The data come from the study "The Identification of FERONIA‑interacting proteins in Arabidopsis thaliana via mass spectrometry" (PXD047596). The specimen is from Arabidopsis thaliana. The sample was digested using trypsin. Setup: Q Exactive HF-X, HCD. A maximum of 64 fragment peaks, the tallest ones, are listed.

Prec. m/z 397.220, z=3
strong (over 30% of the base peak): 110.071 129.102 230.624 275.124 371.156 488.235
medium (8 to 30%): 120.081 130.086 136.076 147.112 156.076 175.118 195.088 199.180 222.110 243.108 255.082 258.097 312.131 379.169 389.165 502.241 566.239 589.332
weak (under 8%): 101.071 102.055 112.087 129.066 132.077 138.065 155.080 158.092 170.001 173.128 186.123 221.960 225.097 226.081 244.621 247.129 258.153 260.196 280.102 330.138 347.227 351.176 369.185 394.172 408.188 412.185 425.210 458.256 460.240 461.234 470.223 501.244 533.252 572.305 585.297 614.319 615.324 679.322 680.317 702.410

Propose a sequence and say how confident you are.
HHNVINQSIK
Confidence in the match: high

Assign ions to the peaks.
ion	m/z
Imm-Q	101.071
Imm-H	110.071
y1-H2O	129.102
y1-NH3	130.086
b2²⁺	138.065
y1	147.112
b3²⁺	195.088
int(NQ)	243.108
b4²⁺	244.621
a2	247.129
y2	260.196
b2	275.124
int(NQS-H2O)	312.131
int(NQS)	330.138
y3	347.227
int(HNV)	351.176
b3-H2O	371.156
b3	389.165
y4-NH3	458.256
a4	460.240
b4-H2O	470.223
b4	488.235
y5-NH3	572.305
y5	589.332
y6	702.410

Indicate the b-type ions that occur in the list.
b2, b3 and b4.

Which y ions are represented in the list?
y1, y2, y3, y5 and y6.